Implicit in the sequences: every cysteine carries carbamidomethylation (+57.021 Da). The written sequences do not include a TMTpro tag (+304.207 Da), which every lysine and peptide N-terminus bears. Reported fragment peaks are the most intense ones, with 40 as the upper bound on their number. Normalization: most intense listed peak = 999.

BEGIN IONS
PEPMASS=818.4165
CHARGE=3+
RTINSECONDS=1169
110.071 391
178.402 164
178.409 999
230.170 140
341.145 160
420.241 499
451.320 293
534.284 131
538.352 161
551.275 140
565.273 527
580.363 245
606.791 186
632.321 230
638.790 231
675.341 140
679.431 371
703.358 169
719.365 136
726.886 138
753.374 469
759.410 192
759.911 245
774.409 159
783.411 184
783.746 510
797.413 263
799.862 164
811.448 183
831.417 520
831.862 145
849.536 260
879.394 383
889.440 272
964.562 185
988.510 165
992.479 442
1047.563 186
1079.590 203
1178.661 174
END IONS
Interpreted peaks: [(110.071, "imm. H"), (451.320, "y1"), (534.284, "b2"), (565.273, "b7++"), (580.363, "y2"), (638.790, "b8++"), (679.431, "y3"), (719.365, "b4"), (849.536, "y5"), (879.394, "b5"), (992.479, "b6")]
Top hit: NDANCIHM(ox)VDNGIVEK
Estimated confidence: 0.98
Other candidates: nothing close
Formula: C90[13C]14H171N25[15N]4O34S2
Theoretical neutral mass: 2452.2336 Da
From protein: Rap1 GTPase-GDP dissociation stimulator 1 (RAP1GDS1, P52306)
Protein positions: 346-361
Observed mass: 2452.228 Da
Order taken from the database: N1-D2, A3-N4, V9-N11, G12-I13

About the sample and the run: The specimen is from Homo sapiens. The study tests whether degrading MDM2 (KTX-049, KT-253) activates p53 more potently than inhibiting it (DS-3032) in Merkel cell carcinoma. In this dataset, virus-positive MCC cell lines MKL-1 and WaGa were treated in triplicate with DMSO, KTX-049 or DS-3032 for 1 or 24 h. Their proteomes were profiled by TMT multiplexing, with each run being one fraction of a cell-line plex. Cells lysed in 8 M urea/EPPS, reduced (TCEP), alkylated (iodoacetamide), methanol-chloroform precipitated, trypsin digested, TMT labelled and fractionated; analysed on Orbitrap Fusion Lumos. The enzyme used for digestion was trypsin. Spectra were acquired by HCD fragmentation; the instrument was Orbitrap Fusion Lumos.